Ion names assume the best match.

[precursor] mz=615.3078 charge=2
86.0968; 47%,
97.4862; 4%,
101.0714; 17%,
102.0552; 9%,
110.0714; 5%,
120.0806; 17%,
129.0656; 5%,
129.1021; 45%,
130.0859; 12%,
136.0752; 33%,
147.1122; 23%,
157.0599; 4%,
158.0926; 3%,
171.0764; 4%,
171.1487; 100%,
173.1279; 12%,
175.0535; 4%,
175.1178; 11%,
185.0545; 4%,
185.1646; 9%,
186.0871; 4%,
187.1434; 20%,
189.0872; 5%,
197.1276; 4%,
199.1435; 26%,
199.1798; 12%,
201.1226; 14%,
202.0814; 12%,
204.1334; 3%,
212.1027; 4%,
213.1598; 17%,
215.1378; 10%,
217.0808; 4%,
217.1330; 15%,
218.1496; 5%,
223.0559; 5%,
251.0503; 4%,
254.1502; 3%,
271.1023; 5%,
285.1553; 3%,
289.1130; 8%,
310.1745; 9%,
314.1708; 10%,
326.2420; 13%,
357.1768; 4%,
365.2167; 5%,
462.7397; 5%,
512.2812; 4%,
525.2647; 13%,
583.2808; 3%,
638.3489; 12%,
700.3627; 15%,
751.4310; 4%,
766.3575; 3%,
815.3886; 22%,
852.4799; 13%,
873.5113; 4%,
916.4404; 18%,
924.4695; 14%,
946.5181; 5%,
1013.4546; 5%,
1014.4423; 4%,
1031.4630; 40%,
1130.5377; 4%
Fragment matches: y1 +K = 147.1122; y2 +A = 218.1496; y3 +F = 365.2167; y4 +F = 512.2812; y6 +ST = 700.3627; y7 +N[+0.9840] = 815.3886; y8 +T = 916.4404; y9 +D = 1031.4630; y10 +V = 1130.5377; b2 +VV = 199.1435; b3 +D = 314.1708; y1-H2O = 129.1021; y1-NH3 = 130.0859; y2-NH3 = 201.1226; y9-H2O = 1013.4546; y9-NH3 = 1014.4423; a2 = 171.1487; internal-ST-H2O = 171.0764; internal-ST = 189.0872; internal-DT = 217.0808; imm. F = 120.0806
Shortlist:
1. VVDTN[+0.9840]STFFAK, near certain, 99%
PTMs: deamidation on N5
Formula: C56H84N12O19
Theoretical neutral mass: 1228.5976 Da
Error: +2.8 ppm
Intensity explained: 49%
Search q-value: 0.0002
Protein: Uncharacterized protein YMR178W (YMR178W, Q03219)
Organism: Saccharomyces cerevisiae

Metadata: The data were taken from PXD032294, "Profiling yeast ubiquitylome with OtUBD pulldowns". The origin of the sample is Saccharomyces cerevisiae. The study tests an affinity resin built from a high-affinity ubiquitin-binding domain (OtUBD) for enriching ubiquitylated proteins from budding yeast lysates. One experiment compares OtUBD resin with a control resin under native and denaturing lysis. A second compares OtUBD-enriched ubiquitylomes of wild-type yeast with E3 ligase deletion strains (bre1Δ, pib1Δ) by label-free quantitation. Conditions of this sample: material: whole cell lysate, affinity pulldown eluate; medium: YPD; time: mid-exponential phase. The enzyme used for digestion was trypsin. Analysis was carried out on Q Exactive.